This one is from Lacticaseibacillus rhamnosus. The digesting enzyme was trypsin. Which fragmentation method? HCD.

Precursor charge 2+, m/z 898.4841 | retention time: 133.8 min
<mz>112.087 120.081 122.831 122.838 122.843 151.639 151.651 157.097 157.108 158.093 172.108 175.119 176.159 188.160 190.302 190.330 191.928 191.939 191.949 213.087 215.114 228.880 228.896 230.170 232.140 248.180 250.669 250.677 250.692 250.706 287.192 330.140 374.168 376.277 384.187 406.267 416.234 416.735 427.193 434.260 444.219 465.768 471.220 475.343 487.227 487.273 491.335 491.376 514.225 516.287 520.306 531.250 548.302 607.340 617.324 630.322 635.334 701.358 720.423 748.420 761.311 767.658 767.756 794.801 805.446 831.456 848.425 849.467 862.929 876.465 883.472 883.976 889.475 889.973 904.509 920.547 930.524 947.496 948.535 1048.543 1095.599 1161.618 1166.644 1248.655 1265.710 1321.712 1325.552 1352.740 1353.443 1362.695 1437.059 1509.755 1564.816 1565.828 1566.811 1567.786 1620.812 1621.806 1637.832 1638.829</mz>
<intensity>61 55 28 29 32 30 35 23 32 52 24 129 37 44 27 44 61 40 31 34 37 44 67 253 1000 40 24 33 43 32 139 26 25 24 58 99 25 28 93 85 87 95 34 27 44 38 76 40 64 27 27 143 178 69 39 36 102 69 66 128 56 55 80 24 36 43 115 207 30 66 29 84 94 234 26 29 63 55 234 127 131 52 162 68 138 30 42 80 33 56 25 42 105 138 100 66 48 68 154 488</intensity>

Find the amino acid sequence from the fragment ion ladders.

Taking the precursor at m/z 898.4841 with its charge of 2+, we get a neutral mass of 1794.954 Da.

y fragments, read from the C-terminus, starting with one water and one proton (19.018):
y1 175.119: +156.101 = R
y2 232.140: +57.021 = G
y4 444.219: +212.079 = a gap that fits D + P (order open)
y5 531.250: +87.031 = S
y6 630.322: +99.072 = V
y7 701.358: +71.036 = A
y8 848.425: +147.067 = F
y9 947.496: +99.071 = V
y10 1048.543: +101.047 = T
y11 1161.618: +113.075 = L/I
y12 1248.655: +87.037 = S
y13 1362.695: +114.040 = N
y14 1509.755: +147.060 = F
Last y -> MH+ (whole peptide): 286.21 = G with the terminal +229.16

b series, N-terminal end first, starting from the mass of a proton (1.007):
b1 287.192: +286.185 = G with the terminal +229.16
b2 434.260: +147.068 = F
b3 548.302: +114.042 = N
b4 635.334: +87.032 = S
b5 748.420: +113.086 = L/I
b6 849.467: +101.047 = T
b7 948.535: +99.068 = V
b8 1095.599: +147.064 = F
b9 1166.644: +71.045 = A
b10 1265.710: +99.066 = V
b11 1352.740: +87.030 = S
b13 1564.816: +212.076 = a gap that fits D + P (order open)
MH+ minus water minus the last b ion: 213.13 = a gap that fits G + R (order open)

So far the sequence reads (+229.16)-GFNSLTVFAVS{212.076}GR, with masses in place of the unread parts. Read L as L or I.

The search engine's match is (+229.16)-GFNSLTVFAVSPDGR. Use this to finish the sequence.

212.076 Da is PD, whose residues add up to 212.080.
Its calculated mass is 1794.947 Da, and the precursor gives 1794.954.

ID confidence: almost certain
Peak assignments: 232.140: y2, 230.170: whole tag, 889.973: parent-17(2+), 948.535: b7, 849.467: b6, 548.302: b3, 1166.644: b9, 531.250: y5, 287.192: b1, 1265.710: b10, 1565.828: b13 isotope, 1095.599: b8, 175.119: y1, 748.420: b5, 1048.543: y10, 848.425: y8, 1564.816: b13, 635.334: b4, 406.267: a2, 889.475: parent-18(2+), 427.193: y4-17, 444.219: y4, 434.260: b2, 1352.740: b11, 607.340: a4, 701.358: y7, 1248.655: y12, 720.423: a5, 514.225: y5-17, 930.524: b7-18, 112.087: imm R-17, 1362.695: y13, 947.496: y9, 120.081: imm F, 1161.618: y11, 158.093: y1-17, 831.456: b6-18, 1509.755: y14, 617.324: b4-18, 215.114: y2-17, 630.322: y6, 213.087: int PD, 157.108: y1-18, 520.306: a3, 330.140: y3-17